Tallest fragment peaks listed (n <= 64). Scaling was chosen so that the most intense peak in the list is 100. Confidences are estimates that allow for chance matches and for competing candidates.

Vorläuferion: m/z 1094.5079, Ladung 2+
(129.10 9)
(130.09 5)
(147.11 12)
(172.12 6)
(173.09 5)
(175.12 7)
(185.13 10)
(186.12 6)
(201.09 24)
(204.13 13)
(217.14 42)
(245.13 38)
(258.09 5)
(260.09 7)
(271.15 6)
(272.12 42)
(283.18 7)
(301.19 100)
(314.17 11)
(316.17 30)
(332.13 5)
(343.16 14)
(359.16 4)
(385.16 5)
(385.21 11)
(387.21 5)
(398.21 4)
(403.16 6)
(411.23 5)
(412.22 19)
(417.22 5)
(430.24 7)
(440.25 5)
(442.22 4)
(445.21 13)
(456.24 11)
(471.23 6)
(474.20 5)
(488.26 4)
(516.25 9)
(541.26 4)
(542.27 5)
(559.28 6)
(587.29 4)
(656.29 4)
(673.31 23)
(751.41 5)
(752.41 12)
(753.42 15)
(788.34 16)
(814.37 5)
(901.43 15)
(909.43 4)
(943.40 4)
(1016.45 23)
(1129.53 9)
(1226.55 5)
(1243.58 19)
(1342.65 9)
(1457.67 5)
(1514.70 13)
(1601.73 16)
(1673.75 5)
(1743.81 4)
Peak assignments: 147.11 [y1], 204.13 [y2], 301.19 [y3], 673.31 [y6], 788.34 [y7], 901.43 [y8], 1016.45 [y9], 1129.53 [y10], 1243.58 [y11], 1342.65 [y12], 1457.67 [y13], 1514.70 [y14], 1601.73 [y15], 1743.81 [y17], 245.13 [b2], 316.17 [b3], 445.21 [b4], 516.25 [b5], 587.29 [b6], 129.10 [y1-H2O], 130.09 [y1-NH3], 186.12 [y2-H2O], 283.18 [y3-H2O], 412.22 [y4-H2O], 541.26 [y5-H2O], 1226.55 [y11-NH3], 217.14 [a2], 417.22 [a4], 488.26 [a5], 173.09 [internal AE-CO], 185.13 [internal LA], 201.09 [internal AE], 260.09 [internal SGD], 272.12 [internal AEA], 314.17 [internal LAE], 343.16 [internal NID], 359.16 [internal EAAS], 385.21 [internal LAEA]
Candidate sequences:
1) MLAEAASGDVNIDLDNEEPGK (confidence 0.99)
PTMs: none; Calculated mass: 2187.0001 Da; Error: +0.5 ppm; Share of listed intensity explained: 80%; Cleavages seen: 17 of 20; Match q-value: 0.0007; Stretches of unproven order: M1-L2, N16-E18

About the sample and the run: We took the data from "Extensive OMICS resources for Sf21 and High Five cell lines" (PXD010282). The study covers Spodoptera frugiperda and Trichoplusia ni. Cleavage enzyme: trypsin. The peak lists were processed by MaxQuant, which moves fragments of known charge to their 1+ m/z.